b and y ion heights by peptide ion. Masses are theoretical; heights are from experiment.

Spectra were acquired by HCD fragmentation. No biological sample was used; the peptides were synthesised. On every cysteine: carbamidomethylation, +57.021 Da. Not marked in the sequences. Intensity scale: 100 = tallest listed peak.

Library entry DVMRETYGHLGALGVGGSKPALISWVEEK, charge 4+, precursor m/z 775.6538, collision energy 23
147.11	27	y1
276.16	31	y2
405.20	9	y3
504.27	7	y4
545.24	98	b9^2
586.32	60	y10^2
601.78	80	b10^2
630.30	35	b11^2
650.37	7	y11^2
665.81	68	b12^2
690.35	8	y5
699.69	10	b21^3
716.73	7	y21^3
722.36	47	b13^2
737.38	11	b22^3
750.87	23	b14^2
750.91	14	y14^2
777.38	36	y6
800.40	21	b15^2
804.09	8	b24^3
828.95	81	y16^2
857.42	34	b17^2
885.49	31	y17^2
890.46	32	y7
900.94	69	b18^2
921.01	9	y18^2
949.52	100	y19^2
952.42	26	b8
964.99	50	b19^2
985.17	7	b28^3
1003.55	19	y8
1006.06	25	y20^2
1074.58	12	y9
1074.59	12	y21^2
1089.48	8	b9
1171.64	72	y10

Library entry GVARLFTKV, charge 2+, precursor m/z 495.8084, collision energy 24
118.09	7	y1
157.10	8	b2
246.18	19	y2
347.23	9	y3
384.24	4	b4
437.27	30	b8^2
494.30	4	y4
497.32	8	b5
644.39	34	b6
745.44	100	b7
834.52	9	y7
873.53	17	b8

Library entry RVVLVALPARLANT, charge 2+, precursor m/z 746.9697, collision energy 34
120.07	2	y1
234.11	11	y2
256.18	9	b2
305.15	2	y3
355.25	8	b3
376.26	3	b7^2
418.23	2	y4
424.79	4	b8^2
468.33	12	b4
538.36	42	b10^2
567.40	17	b5
574.33	2	y5
594.90	5	b11^2
630.42	14	b12^2
638.43	30	b6
645.37	1	y6
687.44	47	b13^2
742.42	33	y7
751.52	100	b7
855.50	12	y8
919.61	8	b9
926.54	29	y9
1025.61	22	y10
1138.69	18	y11
1237.76	17	y12
1336.83	20	y13

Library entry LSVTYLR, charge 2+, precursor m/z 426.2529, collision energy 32
175.12	34	y1
201.12	26	b2
288.20	7	y2
451.27	25	y3
552.31	86	y4
651.38	78	y5
738.41	100	y6